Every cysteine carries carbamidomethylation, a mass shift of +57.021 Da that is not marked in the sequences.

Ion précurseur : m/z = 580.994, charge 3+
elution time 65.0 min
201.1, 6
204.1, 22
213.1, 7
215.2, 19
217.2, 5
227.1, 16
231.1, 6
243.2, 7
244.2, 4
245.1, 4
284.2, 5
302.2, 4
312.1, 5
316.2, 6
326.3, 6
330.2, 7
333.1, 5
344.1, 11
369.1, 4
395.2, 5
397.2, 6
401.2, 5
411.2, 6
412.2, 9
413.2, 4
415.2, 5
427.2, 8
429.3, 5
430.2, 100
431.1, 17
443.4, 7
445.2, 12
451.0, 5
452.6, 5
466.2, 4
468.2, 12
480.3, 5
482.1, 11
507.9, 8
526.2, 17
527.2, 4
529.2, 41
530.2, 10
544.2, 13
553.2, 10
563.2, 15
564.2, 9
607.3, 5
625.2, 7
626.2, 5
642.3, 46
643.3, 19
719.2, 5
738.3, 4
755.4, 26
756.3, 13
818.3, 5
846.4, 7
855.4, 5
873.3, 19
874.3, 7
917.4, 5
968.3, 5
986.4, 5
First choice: TLETVVDDILLVPEGK (99%)
PTMs: none
Monoisotopic mass: 1739.9557 Da
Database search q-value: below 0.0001
Protein match: L-threonine dehydratase biosynthetic IlvA (ilvA, P37946)
Position in protein: 256-271
Organism: Bacillus subtilis
Neutral mass: 1739.960 Da
Fragment assignments: 204.1: y2, 333.1: y3, 430.2: y4, 529.2: y5, 642.3: y6, 755.4: y7, 215.2: b2, 344.1: b3, 445.2: b4, 544.2: b5, 873.3: b8, 986.4: b9, 412.2: y4-H2O, 427.2: b4-H2O, 526.2: b5-H2O, 855.4: b8-H2O, 431.1: y4 isotope, 527.2: b5-H2O isotope, 530.2: y5 isotope, 756.3: y7 isotope, 874.3: b8 isotope

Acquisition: Species: Bacillus subtilis subsp. subtilis NCIB 3610 = ATCC 6051 = DSM 10. Cell pellets lysed in 6 M guanidine HCl with heating, methanol precipitation, reduction/alkylation (TCEP/CAA) in urea, overnight trypsin digestion, Strata-X desalting; peptides analysed by nanoLC-MS/MS on Orbitrap instruments. Sample details: strain: NCIB 3610; material: pellicle biofilm cells; time: 32 h. Enzyme: trypsin. Fragmentation was carried out by HCD. Fragment tolerance: 0.5 m/z.